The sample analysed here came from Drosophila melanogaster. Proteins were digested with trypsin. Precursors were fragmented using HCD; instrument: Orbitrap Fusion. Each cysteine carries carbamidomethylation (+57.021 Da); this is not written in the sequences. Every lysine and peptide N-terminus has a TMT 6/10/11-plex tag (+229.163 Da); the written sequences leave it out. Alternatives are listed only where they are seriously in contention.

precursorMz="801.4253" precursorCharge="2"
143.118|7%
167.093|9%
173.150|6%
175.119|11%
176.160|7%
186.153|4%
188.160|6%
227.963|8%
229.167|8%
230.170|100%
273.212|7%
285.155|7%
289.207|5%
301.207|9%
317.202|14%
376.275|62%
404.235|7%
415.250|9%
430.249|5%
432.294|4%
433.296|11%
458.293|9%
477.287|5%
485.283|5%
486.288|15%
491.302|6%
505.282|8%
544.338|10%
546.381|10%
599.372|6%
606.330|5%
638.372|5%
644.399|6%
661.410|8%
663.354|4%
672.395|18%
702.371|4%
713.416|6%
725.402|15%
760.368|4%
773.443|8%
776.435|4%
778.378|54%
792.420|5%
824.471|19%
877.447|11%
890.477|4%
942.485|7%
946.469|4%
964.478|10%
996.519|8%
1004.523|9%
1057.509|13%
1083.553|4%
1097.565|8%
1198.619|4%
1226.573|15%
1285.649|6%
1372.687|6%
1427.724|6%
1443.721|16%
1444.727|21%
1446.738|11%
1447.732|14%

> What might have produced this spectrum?
SSTTGDVSFDK 0.99

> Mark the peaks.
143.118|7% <none>
167.093|9% <none>
173.150|6% <none>
175.119|11% <none>
176.160|7% <none>
186.153|4% <none>
188.160|6% <none>
227.963|8% <none>
229.167|8% <none>
230.170|100% <tag ion>
273.212|7% <none>
285.155|7% <none>
289.207|5% <a1+>
301.207|9% <none>
317.202|14% <b1+>
376.275|62% <y1+>
404.235|7% <b2+>
415.250|9% <none>
430.249|5% <none>
432.294|4% <none>
433.296|11% <none>
458.293|9% <none>
477.287|5% <a3+>
485.283|5% <none>
486.288|15% <none>
491.302|6% <y2+>
505.282|8% <b3+>
544.338|10% <none>
546.381|10% <none>
599.372|6% <none>
606.330|5% <b4+>
638.372|5% <y3+>
644.399|6% <none>
661.410|8% <none>
663.354|4% <b5+>
672.395|18% <none>
702.371|4% <none>
713.416|6% <none>
725.402|15% <y4+>
760.368|4% <b6-H2O+>
773.443|8% <none>
776.435|4% <none>
778.378|54% <b6+>
792.420|5% <p-H2O++>
824.471|19% <y5+>
877.447|11% <b7+>
890.477|4% <none>
942.485|7% <none>
946.469|4% <b8-H2O+>
964.478|10% <b8+>
996.519|8% <y7+>
1004.523|9% <none>
1057.509|13% <none>
1083.553|4% <none>
1097.565|8% <y8+>
1198.619|4% <y9+>
1226.573|15% <b10+>
1285.649|6% <y10+>
1372.687|6% <none>
1427.724|6% <none>
1443.721|16% <none>
1444.727|21% <none>
1446.738|11% <none>
1447.732|14% <none>

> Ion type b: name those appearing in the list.
b1, b2, b3, b4, b5, b6, b7, b8 and b10.

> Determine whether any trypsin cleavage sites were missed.
Count: 0.

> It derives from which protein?
Coronin (pod1, D6W4T8), residues 592 to 602; the same sequence is also encoded elsewhere (other genes: 1).

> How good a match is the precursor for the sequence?
The theoretical m/z is 801.4248, which gives an error of +0.6 ppm.